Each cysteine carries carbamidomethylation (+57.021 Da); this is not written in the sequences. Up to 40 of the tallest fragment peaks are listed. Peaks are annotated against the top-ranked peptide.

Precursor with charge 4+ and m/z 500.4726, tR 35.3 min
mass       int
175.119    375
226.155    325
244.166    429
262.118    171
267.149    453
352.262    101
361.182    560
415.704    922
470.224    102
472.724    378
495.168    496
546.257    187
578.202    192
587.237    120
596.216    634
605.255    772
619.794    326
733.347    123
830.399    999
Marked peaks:
  175.119 y1 +R
  361.182 y3 +GE
  605.255 y5 +ED
  733.347 y6 +K
  830.399 y7 +P
  415.704 y7(2+)
  472.724 y8(2+) +N
  546.257 y9(2+) +F
  619.794 y10(2+) +F
  587.237 y5-H2O
  495.168 b4-H2O
  596.216 b5-H2O
  226.155 internal-PK
  262.118 internal-FN
  470.224 internal-PKED
Peptide call: EMHDTFFFNPKEDGER (0.99)
Formula: C88H123N23O29S
Calculated monoisotopic mass: 1997.8578 Da
Error: +1.8 ppm
Matched intensity: 85%
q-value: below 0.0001
Precursor neutral mass: 1997.861 Da

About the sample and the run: Source species: Caulobacter vibrioides. Recorded for this sample: strain: NA1000 derivative; material: cells; extract: anti-FLAG co-immunoprecipitation after formaldehyde crosslinking. Protease used: trypsin. Spectra were acquired by HCD fragmentation; the instrument was Q Exactive Plus.